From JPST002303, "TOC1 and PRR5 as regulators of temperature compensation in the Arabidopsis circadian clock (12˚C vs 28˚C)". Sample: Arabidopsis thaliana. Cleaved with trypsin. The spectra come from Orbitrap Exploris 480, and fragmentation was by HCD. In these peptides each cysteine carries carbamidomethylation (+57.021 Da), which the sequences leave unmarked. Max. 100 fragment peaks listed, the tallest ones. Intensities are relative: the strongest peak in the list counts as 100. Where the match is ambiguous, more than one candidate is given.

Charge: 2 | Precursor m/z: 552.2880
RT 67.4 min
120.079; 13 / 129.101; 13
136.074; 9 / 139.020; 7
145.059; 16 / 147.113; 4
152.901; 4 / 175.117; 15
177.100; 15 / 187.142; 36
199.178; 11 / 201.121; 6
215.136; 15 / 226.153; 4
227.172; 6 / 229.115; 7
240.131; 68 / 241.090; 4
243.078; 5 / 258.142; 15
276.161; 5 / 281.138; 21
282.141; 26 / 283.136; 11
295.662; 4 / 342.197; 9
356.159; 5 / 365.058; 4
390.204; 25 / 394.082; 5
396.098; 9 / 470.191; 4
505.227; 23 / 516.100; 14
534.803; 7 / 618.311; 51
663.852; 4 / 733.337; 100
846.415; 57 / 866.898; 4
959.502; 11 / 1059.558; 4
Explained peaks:
147.11: y1
240.13: b2-H2O
258.14: b2
390.20: y3
505.23: y4
618.31: y5
733.34: y6
846.42: y7
Possible sequences:
#1 KELDLDQDK - 90%
Calculated monoisotopic mass: 1102.5506 Da | Precursor error: +9.8 ppm | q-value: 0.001